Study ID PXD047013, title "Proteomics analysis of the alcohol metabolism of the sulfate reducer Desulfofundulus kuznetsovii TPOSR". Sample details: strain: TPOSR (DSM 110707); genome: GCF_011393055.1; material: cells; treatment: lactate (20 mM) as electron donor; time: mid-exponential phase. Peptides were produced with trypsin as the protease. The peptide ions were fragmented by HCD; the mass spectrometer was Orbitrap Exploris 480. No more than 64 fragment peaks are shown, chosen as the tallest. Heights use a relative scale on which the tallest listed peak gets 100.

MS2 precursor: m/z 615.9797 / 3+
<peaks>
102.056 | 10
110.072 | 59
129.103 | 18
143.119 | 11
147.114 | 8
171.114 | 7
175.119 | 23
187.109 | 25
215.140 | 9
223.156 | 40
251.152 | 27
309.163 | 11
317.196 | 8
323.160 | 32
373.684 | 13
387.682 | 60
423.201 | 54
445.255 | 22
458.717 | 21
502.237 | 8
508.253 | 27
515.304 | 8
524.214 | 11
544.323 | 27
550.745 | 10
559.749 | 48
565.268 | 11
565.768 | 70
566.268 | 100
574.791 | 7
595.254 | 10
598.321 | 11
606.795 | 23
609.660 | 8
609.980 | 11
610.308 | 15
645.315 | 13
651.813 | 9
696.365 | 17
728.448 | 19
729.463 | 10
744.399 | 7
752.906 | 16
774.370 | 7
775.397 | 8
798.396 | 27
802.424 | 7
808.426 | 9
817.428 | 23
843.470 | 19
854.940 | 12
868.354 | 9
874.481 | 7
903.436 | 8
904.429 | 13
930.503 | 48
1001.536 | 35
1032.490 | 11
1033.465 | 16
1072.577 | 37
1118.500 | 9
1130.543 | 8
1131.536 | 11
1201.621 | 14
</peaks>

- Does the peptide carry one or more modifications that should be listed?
  No.

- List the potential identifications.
  - HIAADHEAASDLAVQAAR [99%]

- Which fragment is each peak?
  {"387.68": "b7++", "110.07": "Imm-H", "423.20": "b8++", "930.50": "y9", "559.75": "b11++", "223.16": "a2", "1072.58": "y11", "1001.54": "y10", "323.16": "b6++", "508.25": "b5", "251.15": "b2", "798.40": "y16++", "544.32": "y5", "175.12": "y1", "445.26": "y4", "458.72": "b9++", "843.47": "y8", "728.45": "y7", "610.31": "prec-NH3+++", "1201.62": "y12", "645.32": "b6", "854.94": "y17++", "609.98": "prec-H2O+++", "143.12": "int AV-CO", "550.75": "b11-H2O++", "102.06": "Imm-E", "651.81": "b13++", "1118.50": "b11", "502.24": "b10++", "317.20": "y3", "171.11": "int AV"}